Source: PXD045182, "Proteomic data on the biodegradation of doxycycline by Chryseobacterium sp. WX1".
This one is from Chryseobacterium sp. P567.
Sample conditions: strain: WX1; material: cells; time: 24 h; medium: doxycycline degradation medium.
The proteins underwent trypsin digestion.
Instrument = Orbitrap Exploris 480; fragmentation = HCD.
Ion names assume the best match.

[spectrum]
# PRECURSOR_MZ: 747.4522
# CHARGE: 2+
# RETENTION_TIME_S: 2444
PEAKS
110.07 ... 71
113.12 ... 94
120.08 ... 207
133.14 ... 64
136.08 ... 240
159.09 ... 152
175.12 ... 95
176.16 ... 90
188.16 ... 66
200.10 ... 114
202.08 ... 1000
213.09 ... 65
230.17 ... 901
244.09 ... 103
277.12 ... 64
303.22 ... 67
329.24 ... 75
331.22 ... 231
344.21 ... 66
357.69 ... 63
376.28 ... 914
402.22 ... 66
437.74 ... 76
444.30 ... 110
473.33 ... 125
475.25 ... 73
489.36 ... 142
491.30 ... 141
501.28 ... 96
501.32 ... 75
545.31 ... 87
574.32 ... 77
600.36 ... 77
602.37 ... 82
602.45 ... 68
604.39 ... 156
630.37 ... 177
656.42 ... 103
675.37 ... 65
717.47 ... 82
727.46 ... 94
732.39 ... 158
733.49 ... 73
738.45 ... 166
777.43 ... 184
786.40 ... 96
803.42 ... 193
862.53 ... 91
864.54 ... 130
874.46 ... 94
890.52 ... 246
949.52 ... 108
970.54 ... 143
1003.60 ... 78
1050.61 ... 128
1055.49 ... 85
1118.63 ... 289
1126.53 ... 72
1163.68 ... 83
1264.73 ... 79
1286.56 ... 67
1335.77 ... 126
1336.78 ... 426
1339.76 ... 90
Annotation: 376.28 y1, 230.17 cleaved tag, 1118.63 b8, 890.52 b6, 331.22 b1, 120.08 imm(F), 777.43 b5, 630.37 b4, 738.45 precursor-H2O²⁺, 604.39 y3, 491.30 y2, 864.54 y5, 1050.61 y7, 473.33 a3, 444.30 b2, 862.53 a6, 1163.68 y8, 717.47 y4, 602.37 a4, 1003.60 b7, 501.32 b3, 303.22 a1
Peptide call: (tmt)-TLGEFLIDK(tmt) (prob. 70%); else (tmt)-TLGEFIIDK(tmt) (prob. 30%)
Leucine and isoleucine cannot be told apart here.